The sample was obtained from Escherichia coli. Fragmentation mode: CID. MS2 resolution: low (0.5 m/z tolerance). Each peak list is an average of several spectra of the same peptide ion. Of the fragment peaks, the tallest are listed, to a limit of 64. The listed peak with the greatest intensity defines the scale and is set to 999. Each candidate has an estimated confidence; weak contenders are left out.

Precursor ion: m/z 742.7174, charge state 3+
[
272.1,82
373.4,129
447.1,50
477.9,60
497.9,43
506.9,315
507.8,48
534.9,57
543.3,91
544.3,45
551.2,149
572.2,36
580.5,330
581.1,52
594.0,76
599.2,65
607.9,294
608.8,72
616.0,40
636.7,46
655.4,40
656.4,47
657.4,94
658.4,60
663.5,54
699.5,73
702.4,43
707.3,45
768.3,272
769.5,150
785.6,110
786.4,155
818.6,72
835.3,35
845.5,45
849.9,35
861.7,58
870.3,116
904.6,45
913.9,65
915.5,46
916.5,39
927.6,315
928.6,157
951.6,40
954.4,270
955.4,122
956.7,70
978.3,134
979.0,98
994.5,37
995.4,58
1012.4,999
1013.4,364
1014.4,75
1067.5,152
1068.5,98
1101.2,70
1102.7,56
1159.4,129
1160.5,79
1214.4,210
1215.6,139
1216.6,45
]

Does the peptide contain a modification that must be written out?
Yes, modified as follows: oxidation on M9.

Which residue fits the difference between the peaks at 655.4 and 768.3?
The spacing of 112.9 matches leucine or isoleucine (L/I), whose residue mass is 113.1.

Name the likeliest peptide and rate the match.
LHLYQIWIM(+15.99)PEENGITPR
How sure: 99%
Close rivals: n/a

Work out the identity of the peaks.
272.1 y2, 506.9 y9(2+), 543.3 y5, 580.5 y10(2+), 607.9 b9(2+), 636.7 y11(2+), 655.4 b5, 656.4 b10(2+), 657.4 y6, 768.3 b6, 785.6 b12(2+), 786.4 y7 or y13(2+), 915.5 y8, 927.6 b15(2+), 954.4 b7, 955.4 b7 M+1, 978.3 b16(2+), 1012.4 y9, 1013.4 y9 M+1, 1067.5 b8, 1068.5 b8 M+1, 1159.4 y10, 1160.5 y10 M+1, 1214.4 b9, 1215.6 b9 M+1

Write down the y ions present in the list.
y2, y5, y6, y8, y9, y10 and y11.

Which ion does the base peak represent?
The peak at m/z 1012.4 is assigned to y9, which represents the last 9 residues (PEENGITPR), charge 1+.

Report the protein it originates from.
Quercetin 2,3-dioxygenase (yhhW, P46852), residues 112 to 129.